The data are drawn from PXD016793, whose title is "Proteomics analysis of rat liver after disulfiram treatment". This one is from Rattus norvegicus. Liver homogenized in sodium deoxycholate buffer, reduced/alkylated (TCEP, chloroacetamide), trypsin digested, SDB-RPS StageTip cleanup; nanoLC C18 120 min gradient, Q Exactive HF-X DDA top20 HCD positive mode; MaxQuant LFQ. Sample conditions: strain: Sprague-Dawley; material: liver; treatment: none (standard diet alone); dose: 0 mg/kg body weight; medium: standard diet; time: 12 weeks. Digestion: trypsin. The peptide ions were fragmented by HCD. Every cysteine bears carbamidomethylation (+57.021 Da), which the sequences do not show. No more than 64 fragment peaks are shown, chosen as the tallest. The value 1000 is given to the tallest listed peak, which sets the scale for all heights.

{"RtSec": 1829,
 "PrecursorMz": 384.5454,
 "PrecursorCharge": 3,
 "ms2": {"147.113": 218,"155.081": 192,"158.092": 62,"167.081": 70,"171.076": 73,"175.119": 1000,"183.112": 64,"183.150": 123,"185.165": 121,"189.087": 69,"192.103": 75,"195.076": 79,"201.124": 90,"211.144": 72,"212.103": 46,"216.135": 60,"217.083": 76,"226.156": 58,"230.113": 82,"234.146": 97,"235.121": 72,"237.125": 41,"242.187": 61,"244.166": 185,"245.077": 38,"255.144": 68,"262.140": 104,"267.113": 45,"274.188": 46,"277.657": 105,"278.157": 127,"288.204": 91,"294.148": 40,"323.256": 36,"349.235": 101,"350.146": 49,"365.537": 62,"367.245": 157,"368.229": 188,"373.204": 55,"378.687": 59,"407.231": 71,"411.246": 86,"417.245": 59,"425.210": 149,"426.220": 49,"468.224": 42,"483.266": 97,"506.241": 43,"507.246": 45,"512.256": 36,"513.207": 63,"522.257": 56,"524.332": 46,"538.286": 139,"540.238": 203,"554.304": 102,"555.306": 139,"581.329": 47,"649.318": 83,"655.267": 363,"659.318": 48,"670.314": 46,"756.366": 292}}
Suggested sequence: GPLKPHDYPK (confident)
Theoretical neutral mass: 1150.6135 Da | Precursor error: +0.8 ppm | Cleavages seen: 8 of 9 | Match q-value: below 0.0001 | Protein: Phytanoyl-CoA dioxygenase, peroxisomal (Phyh, P57093) | Position in protein: 215-224 | Taxon: Rattus norvegicus | Residues the ladder does not order: L3-K4
Fragment annotation: y6 756.366 | y1 147.113 | b2 155.081 | y2 244.166 | y3 407.231 | y9+++ 365.537 | y6++ 378.687 | y2-H2O 226.156 | y4 522.257 | b7++ 373.204 | y5 659.318